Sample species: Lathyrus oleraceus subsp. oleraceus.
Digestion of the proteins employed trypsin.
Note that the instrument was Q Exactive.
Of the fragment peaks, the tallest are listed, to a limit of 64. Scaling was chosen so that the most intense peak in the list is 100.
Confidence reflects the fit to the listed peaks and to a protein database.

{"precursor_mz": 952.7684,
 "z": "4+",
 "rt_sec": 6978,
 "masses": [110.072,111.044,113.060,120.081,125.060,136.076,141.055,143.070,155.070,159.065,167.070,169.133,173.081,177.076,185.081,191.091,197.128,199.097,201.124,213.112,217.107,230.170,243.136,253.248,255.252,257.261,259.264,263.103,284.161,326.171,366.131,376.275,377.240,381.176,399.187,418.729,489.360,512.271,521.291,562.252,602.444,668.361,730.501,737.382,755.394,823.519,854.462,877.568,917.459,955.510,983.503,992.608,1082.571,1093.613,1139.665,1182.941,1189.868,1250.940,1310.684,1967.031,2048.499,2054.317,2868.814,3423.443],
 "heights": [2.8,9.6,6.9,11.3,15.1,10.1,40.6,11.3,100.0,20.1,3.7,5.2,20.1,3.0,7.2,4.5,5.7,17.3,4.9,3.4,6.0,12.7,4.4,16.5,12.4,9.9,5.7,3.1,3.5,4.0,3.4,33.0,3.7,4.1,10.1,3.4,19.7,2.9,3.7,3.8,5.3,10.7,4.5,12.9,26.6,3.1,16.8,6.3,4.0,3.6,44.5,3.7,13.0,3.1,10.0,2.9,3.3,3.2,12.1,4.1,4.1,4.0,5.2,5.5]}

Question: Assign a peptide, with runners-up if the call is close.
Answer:
1. [+229.1629]-FGSFSVEVIDPVSDYLELLETVFDFQLIK[+229.1629] - firm, 99%

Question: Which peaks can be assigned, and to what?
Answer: b7 (983.503) | y1 (376.275) | b5 (755.394) | y2 (489.360) | b6 (854.462) | b8 (1082.571) | b5-H2O (737.382) | intact tag (230.170) | b10 (1310.684) | imm(F) (120.081) | b4 (668.361) | imm(Y) (136.076) | DPVS internal (399.187) | y7 (1139.665) | y5 (877.568) | y3 (602.444) | y4 (730.501) | IDP internal (326.171) | PVSDY internal (562.252) | b3 (521.291) | y6 (992.608) | b1 (377.240) | a7 (955.510) | PVS internal (284.161) | SDY internal (366.131)

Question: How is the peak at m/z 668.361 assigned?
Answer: m/z 668.361 = b4; the first 4 residues (FGSF), charge 1+.